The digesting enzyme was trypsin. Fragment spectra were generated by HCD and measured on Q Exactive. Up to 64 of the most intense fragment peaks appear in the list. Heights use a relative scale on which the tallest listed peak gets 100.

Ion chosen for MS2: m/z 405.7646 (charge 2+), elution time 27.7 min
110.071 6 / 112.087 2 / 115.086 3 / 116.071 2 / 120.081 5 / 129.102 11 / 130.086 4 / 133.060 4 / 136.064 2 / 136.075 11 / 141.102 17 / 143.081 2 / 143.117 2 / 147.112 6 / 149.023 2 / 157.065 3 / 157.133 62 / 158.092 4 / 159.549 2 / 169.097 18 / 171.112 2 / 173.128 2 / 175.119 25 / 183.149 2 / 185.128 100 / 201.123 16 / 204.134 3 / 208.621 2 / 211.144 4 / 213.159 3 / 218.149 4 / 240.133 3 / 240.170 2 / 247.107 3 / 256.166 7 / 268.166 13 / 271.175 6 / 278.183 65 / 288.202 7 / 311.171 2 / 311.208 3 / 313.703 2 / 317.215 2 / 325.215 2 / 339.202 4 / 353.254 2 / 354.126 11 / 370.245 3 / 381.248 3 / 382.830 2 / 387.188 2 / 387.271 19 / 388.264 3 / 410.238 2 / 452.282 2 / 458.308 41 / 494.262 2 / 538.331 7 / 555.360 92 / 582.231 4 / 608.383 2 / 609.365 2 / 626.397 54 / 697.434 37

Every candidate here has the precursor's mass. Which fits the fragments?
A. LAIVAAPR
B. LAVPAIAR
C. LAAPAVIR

LAAPAVIR, listed as C. Tally of matched b and y ions: 5 for A, 7 for B and 11 for C.

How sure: very high
Fragment assignments:
- b2, 185.128
- y5, 555.360
- y5^2, 278.183
- a2, 157.133
- y6, 626.397
- y4, 458.308
- y7, 697.434
- y1, 175.119
- y3, 387.271
- int. AP, 169.097
- int. AP-CO, 141.102
- int. PAV, 268.166
- y2, 288.202
- y5-NH3, 538.331
- b3, 256.166
- y2-NH3, 271.175
- int. APAV, 339.202
- y1-NH3, 158.092
- int. AAP, 240.133
- int. VI, 213.159
- int. AA-CO, 115.086
- y3-NH3, 370.245
- int. PAVI, 381.248
- int. AAPA, 311.171
- R-NH3 immonium, 112.087
- y6-NH3, 609.365
- int. AV, 171.112
- y6^2, 313.703
- int. AV-CO, 143.117
- int. AA, 143.081